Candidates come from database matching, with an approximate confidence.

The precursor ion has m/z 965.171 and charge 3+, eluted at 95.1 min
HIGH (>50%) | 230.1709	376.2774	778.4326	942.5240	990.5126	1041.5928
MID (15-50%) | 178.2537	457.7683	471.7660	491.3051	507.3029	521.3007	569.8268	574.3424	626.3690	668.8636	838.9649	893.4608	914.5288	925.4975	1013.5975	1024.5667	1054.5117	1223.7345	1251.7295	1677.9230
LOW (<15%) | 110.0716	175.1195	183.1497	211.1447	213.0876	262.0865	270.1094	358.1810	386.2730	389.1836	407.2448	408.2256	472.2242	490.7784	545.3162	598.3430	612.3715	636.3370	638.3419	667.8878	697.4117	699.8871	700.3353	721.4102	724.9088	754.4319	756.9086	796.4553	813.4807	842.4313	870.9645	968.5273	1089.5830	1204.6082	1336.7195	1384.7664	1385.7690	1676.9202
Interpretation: (+229.16)-RIQGEEVPLM(+15.99)NLDVPDGFM(+15.99)DK(+229.16)
How sure: 99%
Mods: a TMT 6/10/11-plex tag on the N-terminus, oxidation on M10, oxidation on M19 and a TMT 6/10/11-plex tag on K21; Formula: C120[13C]8H207N29[15N]2O40S2; Bond coverage: 14 of 20; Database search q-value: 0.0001; Protein: Septum site-determining protein MinD (Dhaf_4346, B8FUT1); Protein positions: 236-256; Precursor neutral mass: 2892.491 Da; Stretches of unproven order: I2-E5, L12-D13, P15-D16, G17-F18
Ion assignments: y1 = 376.2774, y2 = 491.3051, y3 = 638.3419, y5 = 842.4313, y7 = 1054.5117, b1 = 386.2730, b5 = 813.4807, b5²⁺ = 407.2448, b6 = 942.5240, b6²⁺ = 471.7660, b7 = 1041.5928, b7²⁺ = 521.3007, b8²⁺ = 569.8268, b9 = 1251.7295, b9²⁺ = 626.3690, b10²⁺ = 699.8871, b11²⁺ = 756.9086, b13²⁺ = 870.9645, y3-CH4SO = 574.3424, y4-CH4SO = 721.4102, y5-CH4SO = 778.4326, y6-CH4SO = 893.4608, y7-CH4SO = 990.5126, y8-CH4SO = 1089.5830, y9-CH4SO = 1204.6082, b5-NH3 = 796.4553, b6-NH3 = 925.4975, b7-NH3 = 1024.5667, b13-CH4SO = 1676.9202, a6 = 914.5288, a7 = 1013.5975, a9 = 1223.7345, internal PL-CO = 183.1497, internal PL = 211.1447, internal PD = 213.0876, internal M(+15.99)N = 262.0865, internal PDG = 270.1094, internal PLM(+15.99) = 358.1810, internal PLM(+15.99)N = 472.2242, internal PLM(+15.99)NLD = 700.3353, tag ion = 230.1709, b13-CH4SO iso1 = 1677.9230

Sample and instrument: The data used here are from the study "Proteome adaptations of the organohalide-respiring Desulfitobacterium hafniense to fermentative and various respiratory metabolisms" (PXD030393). Origin (species): Desulfitobacterium hafniense DCB-2. Recorded for this sample: strain: DCB-2; material: cells; extract: OFF-Gel peptide fraction; fraction: 01. Peptides were produced with trypsin as the protease. Note that the data were acquired on Orbitrap Fusion Lumos with HCD fragmentation.